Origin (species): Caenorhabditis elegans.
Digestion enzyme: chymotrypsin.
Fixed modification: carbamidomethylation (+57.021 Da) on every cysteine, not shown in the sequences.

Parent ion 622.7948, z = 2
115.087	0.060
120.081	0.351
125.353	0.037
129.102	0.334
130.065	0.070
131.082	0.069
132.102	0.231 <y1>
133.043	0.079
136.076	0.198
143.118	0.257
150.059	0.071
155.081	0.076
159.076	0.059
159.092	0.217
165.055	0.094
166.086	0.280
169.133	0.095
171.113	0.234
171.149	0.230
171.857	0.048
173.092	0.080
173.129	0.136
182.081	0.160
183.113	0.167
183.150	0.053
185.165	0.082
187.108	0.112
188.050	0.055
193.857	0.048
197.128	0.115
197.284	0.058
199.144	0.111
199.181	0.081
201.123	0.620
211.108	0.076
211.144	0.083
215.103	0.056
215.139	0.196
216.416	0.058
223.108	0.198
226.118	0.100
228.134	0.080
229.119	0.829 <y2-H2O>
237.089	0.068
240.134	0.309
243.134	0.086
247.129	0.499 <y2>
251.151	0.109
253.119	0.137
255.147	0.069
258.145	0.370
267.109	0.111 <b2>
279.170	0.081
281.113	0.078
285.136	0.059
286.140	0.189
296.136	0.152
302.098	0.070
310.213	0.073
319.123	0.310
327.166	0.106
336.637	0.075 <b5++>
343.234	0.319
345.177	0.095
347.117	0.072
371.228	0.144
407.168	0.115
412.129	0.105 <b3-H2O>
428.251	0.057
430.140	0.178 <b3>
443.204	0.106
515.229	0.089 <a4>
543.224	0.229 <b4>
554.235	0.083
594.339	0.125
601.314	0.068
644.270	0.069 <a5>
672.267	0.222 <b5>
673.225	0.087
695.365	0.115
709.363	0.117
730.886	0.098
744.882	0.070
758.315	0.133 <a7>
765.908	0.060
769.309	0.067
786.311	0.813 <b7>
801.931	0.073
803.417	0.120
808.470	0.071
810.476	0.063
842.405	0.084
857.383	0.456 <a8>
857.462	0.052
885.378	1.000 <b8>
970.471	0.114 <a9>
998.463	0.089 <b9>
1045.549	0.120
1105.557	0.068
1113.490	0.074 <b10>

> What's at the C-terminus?
Leucine or isoleucine, written L/I.

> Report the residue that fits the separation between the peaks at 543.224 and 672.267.
gap=129.043; residue=glutamate (E); residue mass=129.043

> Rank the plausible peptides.
HEM(+31.99)IEGGVIDL
Est. probability: 0.90
Competing matches: none close

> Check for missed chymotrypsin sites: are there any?
None were missed.

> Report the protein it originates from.
ATP synthase subunit beta, mitochondrial (atp-2, P46561), residues 257 to 267.